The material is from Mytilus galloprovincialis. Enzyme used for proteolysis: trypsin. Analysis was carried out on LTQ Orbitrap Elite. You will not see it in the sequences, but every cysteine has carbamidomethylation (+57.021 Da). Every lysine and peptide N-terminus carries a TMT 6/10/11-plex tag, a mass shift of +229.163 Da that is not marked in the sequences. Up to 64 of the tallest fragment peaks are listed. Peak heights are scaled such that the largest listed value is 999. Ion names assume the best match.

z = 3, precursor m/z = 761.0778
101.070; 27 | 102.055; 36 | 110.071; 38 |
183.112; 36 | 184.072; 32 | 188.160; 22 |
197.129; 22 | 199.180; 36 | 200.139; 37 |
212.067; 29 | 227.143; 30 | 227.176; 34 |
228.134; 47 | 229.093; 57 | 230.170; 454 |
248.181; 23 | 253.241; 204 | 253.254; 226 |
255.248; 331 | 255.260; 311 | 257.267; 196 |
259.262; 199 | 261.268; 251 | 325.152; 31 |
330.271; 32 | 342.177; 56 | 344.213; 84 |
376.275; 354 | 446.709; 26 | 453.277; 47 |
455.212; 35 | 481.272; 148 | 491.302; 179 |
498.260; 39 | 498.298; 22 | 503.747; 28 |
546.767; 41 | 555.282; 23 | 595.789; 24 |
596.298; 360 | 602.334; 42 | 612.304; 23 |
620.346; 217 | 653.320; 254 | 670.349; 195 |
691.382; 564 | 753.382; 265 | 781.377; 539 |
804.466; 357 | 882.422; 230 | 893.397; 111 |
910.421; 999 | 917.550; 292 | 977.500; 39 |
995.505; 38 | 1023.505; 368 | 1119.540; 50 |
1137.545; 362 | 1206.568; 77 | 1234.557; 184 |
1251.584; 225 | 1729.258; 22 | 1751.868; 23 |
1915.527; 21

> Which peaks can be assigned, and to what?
{"b6": 910.42, "y4": 691.38, "b5": 781.38, "tag ion": 230.17, "b7": 1023.51, "b8": 1137.55, "b3": 596.30, "y5": 804.47, "y1": 376.28, "y6": 917.55, "a5": 753.38, "b4": 653.32, "a6": 882.42, "b9": 1251.58, "y3": 620.35, "b9-NH3": 1234.56, "y2": 491.30, "b2": 481.27, "b6-NH3": 893.40, "b1": 344.21, "internal NN": 229.09, "internal LNN": 342.18, "b8-H2O": 1119.54, "internal LN": 228.13, "a2": 453.28, "y3-H2O": 602.33, "a7": 995.51, "imm(H)": 110.07, "internal LN-CO": 200.14, "imm(E)": 102.06, "internal IL-CO": 199.18, "internal IL": 227.18, "b7-NH3 2+": 503.75, "imm(Q)": 101.07, "b6-H2O 2+": 446.71}

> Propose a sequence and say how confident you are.
* NHDGQELNNILIAEDK (very high)